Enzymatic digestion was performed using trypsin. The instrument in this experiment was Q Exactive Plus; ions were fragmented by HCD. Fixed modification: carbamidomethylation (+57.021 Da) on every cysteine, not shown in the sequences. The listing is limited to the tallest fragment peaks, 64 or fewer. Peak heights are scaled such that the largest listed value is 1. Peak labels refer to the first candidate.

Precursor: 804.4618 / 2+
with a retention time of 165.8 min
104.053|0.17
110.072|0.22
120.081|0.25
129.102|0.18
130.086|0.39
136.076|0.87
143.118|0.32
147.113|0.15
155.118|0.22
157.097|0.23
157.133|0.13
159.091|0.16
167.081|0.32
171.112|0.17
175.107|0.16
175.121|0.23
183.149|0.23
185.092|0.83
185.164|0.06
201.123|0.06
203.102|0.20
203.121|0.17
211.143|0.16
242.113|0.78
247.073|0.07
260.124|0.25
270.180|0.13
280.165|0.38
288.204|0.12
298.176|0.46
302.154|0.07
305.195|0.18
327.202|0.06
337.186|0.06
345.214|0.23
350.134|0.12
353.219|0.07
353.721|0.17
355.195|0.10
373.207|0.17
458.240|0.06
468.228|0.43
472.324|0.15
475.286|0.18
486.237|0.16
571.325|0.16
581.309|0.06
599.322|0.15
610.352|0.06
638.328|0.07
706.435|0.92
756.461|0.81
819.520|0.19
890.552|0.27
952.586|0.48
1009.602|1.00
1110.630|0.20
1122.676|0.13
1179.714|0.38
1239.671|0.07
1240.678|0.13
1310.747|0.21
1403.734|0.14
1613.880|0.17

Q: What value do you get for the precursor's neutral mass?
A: Applying (m/z − 1.00728) × 2 yields 1606.909 Da.

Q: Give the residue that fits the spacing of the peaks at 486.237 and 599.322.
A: Subtraction gives 113.085, which matches the residue mass of leucine or isoleucine (L/I) (113.084).

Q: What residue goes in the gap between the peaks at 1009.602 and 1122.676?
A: Observed 113.074, residue mass 113.084, matched to leucine or isoleucine (L/I).

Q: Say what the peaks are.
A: y1 147.113; y5 475.286; y8 756.461; y10 952.586; y11 1009.602; y12 1122.676; y13 1179.714; y14 1310.747; b2 185.092; b3 298.176; b5 486.237; b6 599.322; y1-H2O 129.102; y1-NH3 130.086; b2-H2O 167.081; b3-H2O 280.165; b5-H2O 468.228; b6-H2O 581.309; b7-H2O 638.328; a2 157.097; a3 270.180; a5 458.240; a6 571.325; internal GI-CO 143.118; internal GI 171.112; internal SI 201.123; internal IMG 302.154; Imm-M 104.053

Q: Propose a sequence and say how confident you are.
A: PSIMGIGPVPAISGALK [0.99]

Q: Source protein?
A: 3-ketoacyl-CoA thiolase, mitochondrial (ACAA2, P42765), residues 289 to 305.

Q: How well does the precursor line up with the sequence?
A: Against the calculated m/z of 804.4631, the error is -1.6 ppm.

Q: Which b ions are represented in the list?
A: b2, b3, b5 and b6.

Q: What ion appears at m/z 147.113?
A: m/z 147.113: y1, the last residue (K), charge 1+.